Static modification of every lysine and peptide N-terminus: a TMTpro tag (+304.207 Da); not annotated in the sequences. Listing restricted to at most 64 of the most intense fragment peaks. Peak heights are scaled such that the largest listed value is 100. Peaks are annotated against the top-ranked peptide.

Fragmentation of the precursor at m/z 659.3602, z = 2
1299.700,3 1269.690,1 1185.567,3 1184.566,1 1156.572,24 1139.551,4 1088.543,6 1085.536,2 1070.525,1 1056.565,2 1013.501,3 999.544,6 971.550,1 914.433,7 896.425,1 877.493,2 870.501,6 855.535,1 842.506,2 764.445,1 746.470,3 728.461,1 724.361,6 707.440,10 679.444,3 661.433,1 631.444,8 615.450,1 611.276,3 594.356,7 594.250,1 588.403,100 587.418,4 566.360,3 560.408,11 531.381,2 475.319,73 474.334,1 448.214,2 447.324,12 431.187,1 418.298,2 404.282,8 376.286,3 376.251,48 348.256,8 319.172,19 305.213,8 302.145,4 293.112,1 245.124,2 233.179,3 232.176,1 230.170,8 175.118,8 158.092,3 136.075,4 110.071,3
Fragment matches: 175.118 y1 +R, 319.172 y3 +GS, 448.214 y4 +E, 611.276 y5 +Y, 724.361 y6 +L, 914.433 y7 +W[Trp->Kynurenin], 404.282 b1 +V, 594.356 b2 +W[Trp->Kynurenin], 707.440 b3 +L, 870.501 b4 +Y, 999.544 b5 +E, 1056.565 b6 +G, 158.092 y1-NH3, 245.124 y2-NH3, 302.145 y3-NH3, 431.187 y4-NH3, 594.250 y5-NH3, 896.425 y7-H2O, 376.286 a1, 566.360 a2, 679.444 a3, 842.506 a4, 971.550 a5, 136.075 immonium Y, 305.213 tag ion
Putative IDs:
  VW[Trp->Kynurenin]LYEGSR | high
Calculated monoisotopic mass: 1316.7049 Da
Explained intensity: 26%
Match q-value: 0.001
Source protein: Carnitine O-palmitoyltransferase 1, muscle isoform (Cpt1b, Q924X2)
Protein positions: 346-353
Order not shown by the fragments: none

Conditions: Sample source (organism): Mus musculus. Sample conditions: strain: C57BL/6J; genotype: wild type; mixed in run: ages 6, 15, 24 and 30 months. Protein cleavage by trypsin. Instrument: Orbitrap Fusion Lumos.